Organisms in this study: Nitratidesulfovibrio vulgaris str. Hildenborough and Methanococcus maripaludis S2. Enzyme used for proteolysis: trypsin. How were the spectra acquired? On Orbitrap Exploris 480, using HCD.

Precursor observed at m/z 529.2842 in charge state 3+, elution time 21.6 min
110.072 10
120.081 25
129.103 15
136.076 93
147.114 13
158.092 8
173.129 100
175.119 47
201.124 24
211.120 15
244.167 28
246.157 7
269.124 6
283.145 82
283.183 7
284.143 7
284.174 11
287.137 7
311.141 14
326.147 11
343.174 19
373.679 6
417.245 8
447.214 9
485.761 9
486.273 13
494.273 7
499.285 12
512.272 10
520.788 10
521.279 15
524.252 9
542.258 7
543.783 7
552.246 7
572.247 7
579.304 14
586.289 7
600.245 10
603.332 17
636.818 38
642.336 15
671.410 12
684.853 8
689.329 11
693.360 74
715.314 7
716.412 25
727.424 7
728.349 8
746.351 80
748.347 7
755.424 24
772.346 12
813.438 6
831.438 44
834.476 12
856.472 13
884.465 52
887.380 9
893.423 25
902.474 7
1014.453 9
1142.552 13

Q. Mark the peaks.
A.
147.114  y1 +K
244.167  y2 +P
671.410  y6
834.476  y7 +Y
486.273  y8 2+ +H
543.783  y9 2+ +D
579.304  y10 2+ +A
636.818  y11 2+ +D
693.360  y12 2+ +L
201.124  b2 +SI
129.103  y1-H2O
684.853  y12-NH3 2+
173.129  a2
110.072  imm. H
136.076  imm. Y

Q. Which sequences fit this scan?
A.
  SILDADHYGLEKPK (confidence 0.99)
Probably mixed in: ARDLWLER/2 at m/z 529.79, with y1 175.119, b3 343.174, y3 417.245, y4 603.332, b5 642.336, y5 716.412, b6 755.424, y6 831.438, b7 884.465